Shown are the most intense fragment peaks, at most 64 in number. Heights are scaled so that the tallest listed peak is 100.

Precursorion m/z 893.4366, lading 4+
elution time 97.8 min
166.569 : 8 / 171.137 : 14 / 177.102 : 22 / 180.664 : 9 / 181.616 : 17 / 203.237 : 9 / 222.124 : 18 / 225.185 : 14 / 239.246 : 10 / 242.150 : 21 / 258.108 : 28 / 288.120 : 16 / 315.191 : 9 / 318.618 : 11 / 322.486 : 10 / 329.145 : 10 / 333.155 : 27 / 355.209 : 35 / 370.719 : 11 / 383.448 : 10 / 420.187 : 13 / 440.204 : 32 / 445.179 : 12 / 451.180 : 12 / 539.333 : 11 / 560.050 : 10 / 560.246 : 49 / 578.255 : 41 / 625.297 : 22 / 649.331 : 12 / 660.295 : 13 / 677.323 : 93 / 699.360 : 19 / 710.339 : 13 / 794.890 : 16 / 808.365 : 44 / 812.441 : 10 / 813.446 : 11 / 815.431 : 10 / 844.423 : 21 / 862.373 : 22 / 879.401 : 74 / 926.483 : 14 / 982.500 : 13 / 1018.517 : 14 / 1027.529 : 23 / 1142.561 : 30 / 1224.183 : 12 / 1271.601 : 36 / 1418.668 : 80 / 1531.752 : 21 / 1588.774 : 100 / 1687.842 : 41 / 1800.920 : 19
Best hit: [+57.0215]-FQSSAVMALQEASEAYLVGLFEDTNLC[+57.0215]AIHAK (prob. 75%)
Observed mass: 3569.717 Da
Explained peaks: y3 at 355.209; y5 at 539.333; y6 at 699.360; y7 at 812.441; y8 at 926.483; y9 at 1027.529; y10 at 1142.561; y11 at 1271.601; y12 at 1418.668; y13 at 1531.752; y14 at 1588.774; y14^2 at 794.890; y15 at 1687.842; y15^2 at 844.423; y16 at 1800.920; y17^2 at 982.500; b2 at 333.155; b3 at 420.187; b5 at 578.255; b6 at 677.323; b7 at 808.365; b8 at 879.401; b5-18 at 560.246; b6-17 at 660.295; b8-17 at 862.373; a1 at 177.102; a6 at 649.331; internal-LQ at 242.150; internal-QE at 258.108; internal-EAS at 288.120; internal-QEA at 329.145; internal-SEAY at 451.180

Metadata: Derived from Drosophila melanogaster. The sample: material: ovary; extract: streptavidin-enriched biotinylated peptides. The sample was digested using trypsin. Instrument: Orbitrap Eclipse; fragmentation: HCD.